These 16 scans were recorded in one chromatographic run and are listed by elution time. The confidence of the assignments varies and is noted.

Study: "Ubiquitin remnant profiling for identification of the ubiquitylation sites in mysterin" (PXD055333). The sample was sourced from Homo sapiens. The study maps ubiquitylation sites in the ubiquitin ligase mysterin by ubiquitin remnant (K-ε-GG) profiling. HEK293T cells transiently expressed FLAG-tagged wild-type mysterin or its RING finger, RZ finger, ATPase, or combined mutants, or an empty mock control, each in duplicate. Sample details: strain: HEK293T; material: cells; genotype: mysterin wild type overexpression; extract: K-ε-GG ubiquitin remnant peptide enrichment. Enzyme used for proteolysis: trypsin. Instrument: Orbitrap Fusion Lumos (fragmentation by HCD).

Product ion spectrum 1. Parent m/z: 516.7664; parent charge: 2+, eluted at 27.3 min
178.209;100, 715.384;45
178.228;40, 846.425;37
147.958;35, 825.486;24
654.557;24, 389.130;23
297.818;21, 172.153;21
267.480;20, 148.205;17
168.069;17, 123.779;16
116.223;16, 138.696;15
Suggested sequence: SVMGPK(gg)GSR, probability 0.90
Share of listed intensity explained: 17% | Order taken from the database: S1-V2, G4-R9
Ion assignments: 715.384 is y_6; 846.425 is y_7

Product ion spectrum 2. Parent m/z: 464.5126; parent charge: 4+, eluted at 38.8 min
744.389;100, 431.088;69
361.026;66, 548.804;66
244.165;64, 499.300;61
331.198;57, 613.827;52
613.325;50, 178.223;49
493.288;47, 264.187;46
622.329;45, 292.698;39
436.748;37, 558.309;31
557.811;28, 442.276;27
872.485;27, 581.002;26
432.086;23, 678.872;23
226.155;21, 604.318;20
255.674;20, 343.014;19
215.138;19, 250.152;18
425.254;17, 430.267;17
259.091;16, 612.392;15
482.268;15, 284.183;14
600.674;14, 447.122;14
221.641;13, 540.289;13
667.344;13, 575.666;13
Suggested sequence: K(gg)KQIEELKGQEVSPK, probability 0.65; KK(gg)QIEELKGQEVSPK, probability 0.30
Too few site-determining ions to place the modification firmly.
Ion assignments for the first candidate: 244.165 is y_2; 331.198 is y_3; 430.267 is y_4; 744.389 is y_7; 872.485 is y_8; 436.748 is y_8^2+; 493.288 is y_9^2+; 557.811 is y_10^2+; 622.329 is y_11^2+; 678.872 is y_12^2+; 499.300 is b_3; 250.152 is b_3^2+; 226.155 is y_2-H2O; 548.804 is y_10-H2O^2+; 613.325 is y_11-H2O^2+; 482.268 is b_3-NH3; 259.091 is internal-EE; 558.309 is y_10^2+ 13C; 613.827 is y_11-H2O^2+ 13C

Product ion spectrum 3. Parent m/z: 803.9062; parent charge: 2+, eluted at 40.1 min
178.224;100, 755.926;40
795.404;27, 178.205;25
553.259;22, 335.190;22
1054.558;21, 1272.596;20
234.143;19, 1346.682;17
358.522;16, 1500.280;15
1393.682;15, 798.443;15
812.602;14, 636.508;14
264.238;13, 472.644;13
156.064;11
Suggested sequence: GRPC(cam)K(gg)IVEMSTSK, probability 0.90
Share of listed intensity explained: 33% | Order taken from the database: G1-R2, P3-E8, M9-S10, S12-K13
Ion assignments: 234.143 is y_2; 335.190 is y_3; 553.259 is y_5; 1393.682 is y_11; 1054.558 is b_8; 1272.596 is b_10; 795.404 is precursor-NH3^2+

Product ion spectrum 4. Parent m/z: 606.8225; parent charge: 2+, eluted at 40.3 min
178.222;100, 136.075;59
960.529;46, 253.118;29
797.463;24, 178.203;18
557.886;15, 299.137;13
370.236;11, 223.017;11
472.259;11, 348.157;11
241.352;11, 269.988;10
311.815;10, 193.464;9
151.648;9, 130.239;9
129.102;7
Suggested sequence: KK(gg)ANLQYYA, probability 0.70; K(gg)KANLQYYA, probability 0.20
Too few site-determining ions to place the modification firmly.
Ion assignments for the first candidate: 253.118 is y_2; 797.463 is b_6; 960.529 is b_7; 472.259 is b_7-NH3^2+; 136.075 is immonium Y

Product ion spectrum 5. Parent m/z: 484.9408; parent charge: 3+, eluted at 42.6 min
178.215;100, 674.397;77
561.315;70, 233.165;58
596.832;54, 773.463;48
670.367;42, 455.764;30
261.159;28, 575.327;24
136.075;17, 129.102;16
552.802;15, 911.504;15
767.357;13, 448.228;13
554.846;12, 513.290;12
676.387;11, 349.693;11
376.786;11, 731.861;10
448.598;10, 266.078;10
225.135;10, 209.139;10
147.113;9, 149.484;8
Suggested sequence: IFAPNHVVAK(gg)SR, probability 0.99
Share of listed intensity explained: 60% | Order taken from the database: P4-N5, A9-R12
Ion assignments: 575.327 is y_4; 674.397 is y_5; 773.463 is y_6; 455.764 is y_7^2+; 561.315 is y_9^2+; 596.832 is y_10^2+; 670.367 is y_11^2+; 261.159 is b_2; 552.802 is y_9-NH3^2+; 233.165 is a_2

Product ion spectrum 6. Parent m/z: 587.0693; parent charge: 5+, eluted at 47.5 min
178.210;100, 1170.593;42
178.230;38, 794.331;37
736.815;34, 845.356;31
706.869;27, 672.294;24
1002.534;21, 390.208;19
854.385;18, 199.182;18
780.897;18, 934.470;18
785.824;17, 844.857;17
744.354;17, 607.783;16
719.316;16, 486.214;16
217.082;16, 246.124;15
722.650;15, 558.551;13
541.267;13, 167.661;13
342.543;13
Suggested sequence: LLKPGEEPSEYTDEEDTKDHNK(gg)QD, probability 0.30; LLKPGEEPSEYTDEEDTK(gg)DHNKQD, probability 0.30
Too few site-determining ions to place the modification firmly.
Ion assignments for the first candidate: 607.783 is y_9^2+; 672.294 is y_10^2+; 736.815 is y_11^2+; 794.331 is y_12^2+; 844.857 is y_13^2+; 785.824 is y_12-NH3^2+; 934.470 is b_9-NH3; 199.182 is a_2; 845.356 is y_13^2+ 13C

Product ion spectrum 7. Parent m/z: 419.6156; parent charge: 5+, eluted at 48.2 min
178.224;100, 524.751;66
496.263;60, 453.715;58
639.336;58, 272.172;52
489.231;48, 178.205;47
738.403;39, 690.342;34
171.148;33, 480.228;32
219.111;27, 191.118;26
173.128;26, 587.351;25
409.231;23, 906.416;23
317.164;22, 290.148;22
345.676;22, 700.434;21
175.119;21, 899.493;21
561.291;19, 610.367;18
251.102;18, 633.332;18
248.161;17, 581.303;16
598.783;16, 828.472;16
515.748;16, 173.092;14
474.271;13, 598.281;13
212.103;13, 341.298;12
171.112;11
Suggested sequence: ATAK(gg)ATVAAFAASEGHSHPR, probability 0.99
Share of listed intensity explained: 55% | Order taken from the database: A1-T2, A3-A9, S13-E14
Ion assignments: 175.119 is y_1; 272.172 is y_2; 409.231 is y_3; 496.263 is y_4; 317.164 is y_5^2+; 690.342 is y_6; 345.676 is y_6^2+; 906.416 is y_8; 453.715 is y_8^2+; 489.231 is y_9^2+; 524.751 is y_10^2+; 598.281 is y_11^2+; 173.092 is b_2; 899.493 is b_9; 480.228 is y_9-H2O^2+; 515.748 is y_10-H2O^2+; 171.112 is internal-VA; 191.118 is internal-AF-CO; 219.111 is internal-AF; 290.148 is internal-AAF; 598.783 is y_11^2+ 13C

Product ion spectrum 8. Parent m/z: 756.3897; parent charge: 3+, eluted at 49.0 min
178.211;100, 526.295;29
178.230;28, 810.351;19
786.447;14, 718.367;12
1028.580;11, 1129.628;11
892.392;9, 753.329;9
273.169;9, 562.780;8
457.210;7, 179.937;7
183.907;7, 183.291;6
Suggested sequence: SQHSGNAQVTQTK(gg)FLPNAPK, probability 0.90
Share of listed intensity explained: 32% | Order taken from the database: S1-Q8, V9-Q11, F14-L15, P16-K20
Ion assignments: 526.295 is y_5; 786.447 is y_7; 1028.580 is y_8; 1129.628 is y_9; 810.351 is b_8; 892.392 is b_9-NH3

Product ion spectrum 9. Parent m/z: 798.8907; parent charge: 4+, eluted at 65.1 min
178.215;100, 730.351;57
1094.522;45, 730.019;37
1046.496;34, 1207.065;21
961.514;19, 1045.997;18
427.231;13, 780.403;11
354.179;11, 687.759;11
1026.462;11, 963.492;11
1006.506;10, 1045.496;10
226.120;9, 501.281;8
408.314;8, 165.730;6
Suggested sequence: IGQQPQQPGAPPQQDYTK(gg)AWEEYYKK, probability 0.40; IGQQPQQPGAPPQQDYTKAWEEYYK(gg)K, probability 0.15
Too few site-determining ions to place the modification firmly.
Ion assignments for the first candidate: 1045.496 is y_7; 1045.997 is y_15^2+; 1094.522 is y_16^2+; 730.019 is y_16^3+; 1207.065 is y_19^2+; 427.231 is b_4; 780.403 is b_7; 226.120 is internal-QP; 354.179 is internal-QQP; 730.351 is y_16^3+ 13C; 1046.496 is y_15^2+ 13C

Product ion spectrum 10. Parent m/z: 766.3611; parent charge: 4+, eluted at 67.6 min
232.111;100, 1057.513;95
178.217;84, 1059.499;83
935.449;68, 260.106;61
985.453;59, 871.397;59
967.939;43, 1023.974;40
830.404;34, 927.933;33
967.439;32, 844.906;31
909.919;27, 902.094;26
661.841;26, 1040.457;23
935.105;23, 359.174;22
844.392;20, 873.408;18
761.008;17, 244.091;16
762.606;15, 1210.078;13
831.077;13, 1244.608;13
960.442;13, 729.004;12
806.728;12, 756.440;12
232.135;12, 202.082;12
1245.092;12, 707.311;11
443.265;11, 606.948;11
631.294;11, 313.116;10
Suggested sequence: C(cam)VVSEAGK(gg)ALDMSYDHKPEDEVELAR, probability 0.90
Share of listed intensity explained: 50% | Order taken from the database: C1-V2, S4-K8, S13-D15, H16-K17, P18-R26
Ion assignments: 1057.513 is y_9; 661.841 is y_11^2+; 844.392 is y_14^2+; 909.919 is y_15^2+; 606.948 is y_15^3+; 967.439 is y_16^2+; 1023.974 is y_17^2+; 1059.499 is y_18^2+; 902.094 is y_23^3+; 935.105 is y_24^3+; 260.106 is b_2; 359.174 is b_3; 1244.608 is b_11; 232.111 is a_2; 967.939 is y_16^2+ 13C

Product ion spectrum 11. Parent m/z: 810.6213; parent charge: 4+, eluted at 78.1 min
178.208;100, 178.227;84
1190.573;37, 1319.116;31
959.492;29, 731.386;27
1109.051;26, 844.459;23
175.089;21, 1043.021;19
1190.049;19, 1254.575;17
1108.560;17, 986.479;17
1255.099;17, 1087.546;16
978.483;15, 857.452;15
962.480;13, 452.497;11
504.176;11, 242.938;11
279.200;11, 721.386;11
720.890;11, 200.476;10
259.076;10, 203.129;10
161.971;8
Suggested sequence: MAADDVEEYMIERPEPEFQDLNEK(gg)AR, probability 0.90
Share of listed intensity explained: 30% | Order taken from the database: M1-D5, E7-M10, E12-F18, N22-R26
Ion assignments: 731.386 is y_5; 844.459 is y_6; 959.492 is y_7; 1087.546 is y_8; 986.479 is y_15^2+; 1043.021 is y_16^2+; 1319.116 is y_20^2+; 504.176 is b_5; 175.089 is a_2

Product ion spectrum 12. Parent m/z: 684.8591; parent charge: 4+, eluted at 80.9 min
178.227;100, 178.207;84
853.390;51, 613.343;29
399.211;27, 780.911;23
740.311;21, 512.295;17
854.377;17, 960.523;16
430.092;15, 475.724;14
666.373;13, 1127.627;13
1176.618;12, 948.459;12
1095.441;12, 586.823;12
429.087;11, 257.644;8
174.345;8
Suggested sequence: DDMIHQLPLLTEK(gg)QYIATIHSR, probability 0.90
Share of listed intensity explained: 43% | Order taken from the database: D1-Q6, T11-Q14, Y15-A17, H20-R22
Ion assignments: 399.211 is y_3; 512.295 is y_4; 613.343 is y_5; 960.523 is y_8; 780.911 is y_12^2+; 666.373 is y_16^3+; 740.311 is b_6; 853.390 is b_7; 475.724 is b_8^2+; 1176.618 is b_10

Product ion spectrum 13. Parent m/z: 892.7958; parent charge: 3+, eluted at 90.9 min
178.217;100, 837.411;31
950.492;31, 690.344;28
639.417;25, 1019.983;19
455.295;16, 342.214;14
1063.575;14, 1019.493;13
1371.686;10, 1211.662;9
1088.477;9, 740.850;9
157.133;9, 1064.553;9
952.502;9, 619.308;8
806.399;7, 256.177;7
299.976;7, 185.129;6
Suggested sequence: AILK(gg)VPEDPTQC(cam)FLLFANQTEK, probability 0.90
Share of listed intensity explained: 50% | Order taken from the database: A1-I2, L3-V5, P6-F13, N18-K22
Ion assignments: 619.308 is y_5; 690.344 is y_6; 837.411 is y_7; 950.492 is y_8; 1063.575 is y_9; 1019.493 is y_17^2+; 185.129 is b_2; 639.417 is b_5; 157.133 is a_2; 342.214 is internal-K(gg)V; 455.295 is internal-LK(gg)V

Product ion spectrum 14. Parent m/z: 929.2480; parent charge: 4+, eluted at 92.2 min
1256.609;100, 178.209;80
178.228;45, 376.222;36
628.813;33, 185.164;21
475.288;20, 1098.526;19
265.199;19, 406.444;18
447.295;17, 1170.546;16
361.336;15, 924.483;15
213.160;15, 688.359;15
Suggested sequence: VIYVLPMLTIKEDK(gg)GTGVVTSVPSDSPDDIAALR, probability 0.30; VIYVLPMLTIK(gg)EDKGTGVVTSVPSDSPDDIAALR, probability 0.30
Too few site-determining ions to place the modification firmly.
Ion assignments for the first candidate: 1256.609 is y_12; 628.813 is y_12^2+; 213.160 is b_2; 376.222 is b_3; 475.288 is b_4; 185.164 is a_2; 447.295 is a_4

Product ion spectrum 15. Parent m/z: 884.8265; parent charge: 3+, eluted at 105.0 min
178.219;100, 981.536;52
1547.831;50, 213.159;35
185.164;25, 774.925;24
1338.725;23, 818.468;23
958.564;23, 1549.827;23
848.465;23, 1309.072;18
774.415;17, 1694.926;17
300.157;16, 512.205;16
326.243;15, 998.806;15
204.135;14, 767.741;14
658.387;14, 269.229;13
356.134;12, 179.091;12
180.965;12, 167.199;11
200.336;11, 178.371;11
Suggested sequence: VLLYGLGEIFPIENIYSATK(gg)IGK, probability 0.90
Share of listed intensity explained: 42% | Order taken from the database: V1-L2, Y4-I9, P11-I15, S17-I21, G22-K23
Ion assignments: 204.135 is y_2; 818.468 is y_7; 981.536 is y_8; 1547.831 is y_13; 774.415 is y_13^2+; 1694.926 is y_14; 213.159 is b_2; 326.243 is b_3; 958.564 is b_9; 185.164 is a_2

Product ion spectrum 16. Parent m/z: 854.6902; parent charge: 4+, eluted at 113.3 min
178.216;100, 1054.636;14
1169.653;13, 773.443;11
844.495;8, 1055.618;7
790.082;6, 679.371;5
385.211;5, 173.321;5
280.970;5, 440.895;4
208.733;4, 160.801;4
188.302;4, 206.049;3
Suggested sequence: DNPGNFVK(gg)TEETLFEIQGIDPIASAIQNLK, probability 0.60
Ion assignments: 773.443 is y_7; 844.495 is y_8; 1054.636 is y_10; 1169.653 is y_11